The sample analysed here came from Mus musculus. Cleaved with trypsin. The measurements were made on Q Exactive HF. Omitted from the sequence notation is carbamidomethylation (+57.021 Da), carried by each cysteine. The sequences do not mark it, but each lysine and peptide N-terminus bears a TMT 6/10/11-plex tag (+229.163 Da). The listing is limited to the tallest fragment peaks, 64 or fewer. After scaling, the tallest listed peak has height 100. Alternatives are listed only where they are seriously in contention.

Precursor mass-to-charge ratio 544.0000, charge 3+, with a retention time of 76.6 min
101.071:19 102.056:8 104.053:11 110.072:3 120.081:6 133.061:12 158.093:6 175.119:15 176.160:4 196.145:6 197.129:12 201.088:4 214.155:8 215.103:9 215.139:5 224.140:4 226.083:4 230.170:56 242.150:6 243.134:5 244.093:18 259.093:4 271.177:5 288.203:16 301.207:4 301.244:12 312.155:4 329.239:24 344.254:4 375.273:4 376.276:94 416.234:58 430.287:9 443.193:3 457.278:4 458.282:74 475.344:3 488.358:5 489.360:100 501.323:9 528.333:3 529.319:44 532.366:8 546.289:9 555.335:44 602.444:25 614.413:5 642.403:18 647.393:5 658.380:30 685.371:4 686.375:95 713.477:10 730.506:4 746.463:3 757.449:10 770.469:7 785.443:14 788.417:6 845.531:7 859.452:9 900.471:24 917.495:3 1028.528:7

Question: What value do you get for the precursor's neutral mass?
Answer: A neutral mass of 1628.978 Da follows from (m/z − 1.00728) × 3.

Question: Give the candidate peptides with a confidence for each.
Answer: VEPMVDQLLK [probable]

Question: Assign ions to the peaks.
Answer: 489.36 y2; 686.38 b4; 376.28 y1; 458.28 b2; 230.17 whole tag; 555.34 b3; 529.32 y7-H2O^2; 658.38 a4; 602.44 y3; 900.47 b6; 329.24 b1; 101.07 Imm-Q; 244.09 int(DQ); 785.44 b5; 301.24 a1; 104.05 Imm-M; 713.48 y4-NH3; 757.45 a5; 215.10 int(VD); 430.29 a2; 102.06 Imm-E; 214.16 int(QL-CO); 1028.53 b7; 845.53 y5; 242.15 int(QL); 730.51 y4; 443.19 int(PMVD)

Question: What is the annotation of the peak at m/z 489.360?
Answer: Assignment for m/z 489.360: y2, i.e. the last 2 residues (LK), charge 1+.

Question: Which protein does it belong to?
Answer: Isoleucine--tRNA ligase, cytoplasmic (Iars1, Q8BU30), residues 419 to 428.